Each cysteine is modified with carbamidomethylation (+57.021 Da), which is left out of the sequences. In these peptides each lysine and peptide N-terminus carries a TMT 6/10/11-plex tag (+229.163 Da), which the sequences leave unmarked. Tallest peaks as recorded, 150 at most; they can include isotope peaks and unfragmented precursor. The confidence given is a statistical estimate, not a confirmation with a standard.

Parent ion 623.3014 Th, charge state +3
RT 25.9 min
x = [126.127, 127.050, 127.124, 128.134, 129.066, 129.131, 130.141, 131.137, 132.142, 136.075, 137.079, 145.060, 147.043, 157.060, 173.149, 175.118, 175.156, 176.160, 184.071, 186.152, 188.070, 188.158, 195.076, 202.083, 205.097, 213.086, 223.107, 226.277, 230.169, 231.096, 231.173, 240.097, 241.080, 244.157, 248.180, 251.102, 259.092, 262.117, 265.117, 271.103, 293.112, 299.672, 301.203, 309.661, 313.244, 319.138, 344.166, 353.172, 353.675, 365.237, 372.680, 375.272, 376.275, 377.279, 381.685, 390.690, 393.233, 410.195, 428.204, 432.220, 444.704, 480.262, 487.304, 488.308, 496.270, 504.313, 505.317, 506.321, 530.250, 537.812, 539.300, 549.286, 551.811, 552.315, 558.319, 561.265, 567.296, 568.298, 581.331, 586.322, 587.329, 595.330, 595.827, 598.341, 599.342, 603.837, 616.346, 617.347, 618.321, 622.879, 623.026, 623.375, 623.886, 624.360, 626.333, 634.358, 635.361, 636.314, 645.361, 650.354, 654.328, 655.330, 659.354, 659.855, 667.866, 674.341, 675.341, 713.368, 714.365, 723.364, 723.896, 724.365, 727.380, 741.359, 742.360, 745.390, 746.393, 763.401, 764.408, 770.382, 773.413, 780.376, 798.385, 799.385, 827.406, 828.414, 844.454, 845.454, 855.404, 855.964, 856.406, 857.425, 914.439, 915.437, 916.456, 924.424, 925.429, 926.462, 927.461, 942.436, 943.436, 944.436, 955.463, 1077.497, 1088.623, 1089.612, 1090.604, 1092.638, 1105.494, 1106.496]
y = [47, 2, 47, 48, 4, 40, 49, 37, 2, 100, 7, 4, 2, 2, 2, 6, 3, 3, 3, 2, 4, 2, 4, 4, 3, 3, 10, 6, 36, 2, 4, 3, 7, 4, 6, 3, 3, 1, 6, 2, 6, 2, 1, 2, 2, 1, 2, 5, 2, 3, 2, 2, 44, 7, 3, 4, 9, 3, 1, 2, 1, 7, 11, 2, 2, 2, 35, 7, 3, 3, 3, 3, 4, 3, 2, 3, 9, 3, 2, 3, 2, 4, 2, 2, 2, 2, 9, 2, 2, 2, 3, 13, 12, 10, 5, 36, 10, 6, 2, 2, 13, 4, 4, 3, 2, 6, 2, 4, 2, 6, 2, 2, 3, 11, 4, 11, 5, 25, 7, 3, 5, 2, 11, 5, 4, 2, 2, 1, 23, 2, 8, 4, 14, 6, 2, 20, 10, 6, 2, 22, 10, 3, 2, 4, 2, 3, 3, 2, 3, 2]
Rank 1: YSSSSGGSYEEEK
Assignment confidence: 99%
Other contenders: none close
Modifications: only the fixed ones
Elemental formula: C74[13C]8H124N16[15N]2O31
Theoretical neutral mass: 1866.8889 Da
Precursor mass error: -3.5 ppm
Backbone bonds with an ion: 12 of 12
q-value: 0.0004
Source protein: Protein furry homolog-like (FRYL, O94915)
Location: 1532-1544
Precursor neutral mass: 1866.882 Da
Explained peaks: y1 +K = 376.275, y2 +E = 505.317, y3 +E = 634.358, y4 +E = 763.401, y5 +Y = 926.462, b1 +Y = 393.233, b2 +S = 480.262, b3 +S = 567.296, b4 +S = 654.328, b5 +S = 741.359, b6 +G = 798.385, b7 +G = 855.404, b8 +S = 942.436, b9 +Y = 1105.494, y2-H2O = 487.304, y2-H2O²⁺ = 244.157, y3-H2O = 616.346, y4-H2O = 745.390, b3-H2O = 549.286, b4-H2O = 636.314, b6-H2O = 780.376, b8-H2O = 924.424, a1 = 365.237, a3 = 539.300, a4 = 626.333, a5 = 713.368, a6 = 770.382, a7 = 827.406, a8 = 914.439, a9 = 1077.497, int. SG-H2O = 127.050, int. SG = 145.060, int. SGG-H2O = 184.071, int. SGG = 202.083, int. SY-CO = 223.107, int. EE-CO = 231.096, int. EE-H2O = 241.080, int. SY = 251.102, int. EE = 259.092, int. YE-CO = 265.117, int. YE = 293.112, imm Y = 136.075, whole tag = 230.169, reporter = 126.127, reporter = 127.124, reporter = 128.134, reporter = 129.131, reporter = 130.141, reporter = 131.137, reporter+i = 132.142, imm Y+i = 137.079, whole tag+i = 231.173, y1+i = 377.279, y2-H2O+i = 488.308, y2+i = 506.321, b3+i = 568.298, y3-H2O+i = 617.347, y3+i = 635.361, b4+i = 655.330, a5+i = 714.365, b5+i = 742.360, y4-H2O+i = 746.393, y4+i = 764.408, b6+i = 799.385, a7+i = 828.414, b7+i = 856.406, a8+i = 915.437, b8-H2O+i = 925.429, y5+i = 927.461, b8+i = 943.436, b8+2i = 944.436, b9+i = 1106.496

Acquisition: Species: Homo sapiens. Recorded for this sample: strain: SaOS-2; material: osteosarcoma cells; tmt mix: MST4 overexpression and empty vector control, three replicates each. Proteins were cut into peptides with trypsin. Run on Orbitrap Fusion, fragmented with HCD.